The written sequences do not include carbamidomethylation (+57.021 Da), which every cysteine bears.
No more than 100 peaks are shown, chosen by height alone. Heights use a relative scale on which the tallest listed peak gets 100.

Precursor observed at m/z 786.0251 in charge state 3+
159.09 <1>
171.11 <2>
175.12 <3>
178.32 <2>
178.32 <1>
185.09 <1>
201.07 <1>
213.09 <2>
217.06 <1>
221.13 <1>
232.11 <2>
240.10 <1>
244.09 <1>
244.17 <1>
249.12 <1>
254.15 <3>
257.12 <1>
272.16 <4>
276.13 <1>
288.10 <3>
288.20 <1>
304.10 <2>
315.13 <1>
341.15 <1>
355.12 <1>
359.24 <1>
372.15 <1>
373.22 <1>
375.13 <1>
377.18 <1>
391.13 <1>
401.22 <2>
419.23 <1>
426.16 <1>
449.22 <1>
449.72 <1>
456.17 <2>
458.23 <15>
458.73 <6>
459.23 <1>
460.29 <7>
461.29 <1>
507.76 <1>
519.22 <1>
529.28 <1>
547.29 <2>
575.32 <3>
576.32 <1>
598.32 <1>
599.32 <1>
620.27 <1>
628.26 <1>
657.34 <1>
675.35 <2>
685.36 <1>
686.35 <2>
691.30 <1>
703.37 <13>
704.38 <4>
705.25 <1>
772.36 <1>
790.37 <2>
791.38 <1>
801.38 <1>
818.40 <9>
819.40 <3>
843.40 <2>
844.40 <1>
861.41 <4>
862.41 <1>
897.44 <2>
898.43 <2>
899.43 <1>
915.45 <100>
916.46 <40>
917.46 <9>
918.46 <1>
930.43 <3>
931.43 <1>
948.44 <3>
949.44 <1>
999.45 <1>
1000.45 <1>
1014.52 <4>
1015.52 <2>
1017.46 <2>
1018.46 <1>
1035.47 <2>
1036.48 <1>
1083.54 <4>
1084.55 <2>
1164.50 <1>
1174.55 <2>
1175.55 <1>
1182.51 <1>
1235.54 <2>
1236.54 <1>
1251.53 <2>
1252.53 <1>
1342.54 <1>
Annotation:
- b2, 171.11
- y1, 175.12
- internal PD-CO, 185.09
- internal PD, 213.09
- internal TF-CO, 221.13
- internal QN(+0.98), 244.09
- a3, 244.17
- internal TF, 249.12
- b3-H2O, 254.15
- internal QQ, 257.12
- b3, 272.16
- internal FQ, 276.13
- y2, 288.20
- internal QN(+0.98)A, 315.13
- internal PDQ, 341.15
- y3, 359.24
- internal QQN(+0.98), 372.15
- internal TFQ, 377.18
- b4-H2O, 401.22
- b4, 419.23
- y8-H2O^2+, 449.22
- y8-NH3^2+, 449.72
- internal PDQD, 456.17
- y8^2+, 458.23
- y8^2+ isotope, 458.73
- y8^2+ 2nd isotope, 459.23
- y4, 460.29
- y4 isotope, 461.29
- y9^2+, 507.76
- internal FQQN(+0.98), 519.22
- b5-H2O, 529.28
- b5, 547.29
- y5, 575.32
- y5 isotope, 576.32
- internal PDQDTA, 628.26
- b6-H2O, 657.34
- b6, 675.35
- y6-H2O, 685.36
- y6-NH3, 686.35
- y6, 703.37
- y6 isotope, 704.38
- b7-H2O, 772.36
- b7, 790.37
- b7 isotope, 791.38
- y7-NH3, 801.38
- y7, 818.40
- y7 isotope, 819.40
- b8-H2O, 843.40
- b8-H2O isotope, 844.40
- b8, 861.41
- b8 isotope, 862.41
- y8-H2O, 897.44
- y8-NH3, 898.43
- y8-NH3 isotope, 899.43
- y8, 915.45
- y8 isotope, 916.46
- y8 2nd isotope, 917.46
- y8 3rd isotope, 918.46
- b9-H2O, 930.43
- b9-H2O isotope, 931.43
- b9, 948.44
- b9 isotope, 949.44
- y9, 1014.52
- y9 isotope, 1015.52
- b10-H2O, 1017.46
- b10-H2O isotope, 1018.46
- b10, 1035.47
- b10 isotope, 1036.48
- b11-H2O, 1164.50
- y10, 1174.55
- y10 isotope, 1175.55
- b11, 1182.51
- b12, 1342.54
Proposed sequence: GLTFQQN(+0.98)ASSM(+15.99)CVPDQDTAIR
Conf.: 98%
Bonds covered: 19 of 20
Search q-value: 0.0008

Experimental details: The sample was taken from Homo sapiens. The sample: method: Orbitrap Fusion Lumos, trypsin digest, EThcD. The proteins had been digested by trypsin. Fragmentation: HCD.